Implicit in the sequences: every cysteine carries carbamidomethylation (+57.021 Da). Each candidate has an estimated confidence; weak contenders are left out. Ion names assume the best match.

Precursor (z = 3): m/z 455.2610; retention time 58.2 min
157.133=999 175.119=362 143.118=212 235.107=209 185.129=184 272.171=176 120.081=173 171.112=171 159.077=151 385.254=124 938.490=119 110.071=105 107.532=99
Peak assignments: 175.119 y1; 272.171 y2; 385.254 y3; 938.490 y8; 185.129 b2; 157.133 a2; 143.118 VA-28 internal; 159.077 AS internal; 171.112 VA internal; 110.071 imm(H)
Top candidate: AIVAASDTLHIPR, probability 90%
Cleavages seen: 5 of 12
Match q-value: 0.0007
Residues the ladder does not order: A1-I2, V3-A5, S6-H10

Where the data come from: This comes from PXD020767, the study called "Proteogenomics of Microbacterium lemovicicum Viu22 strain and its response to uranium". Species of origin: Microbacterium sp. LEw-1055. enzyme=trypsin. Acquired on Q Exactive HF.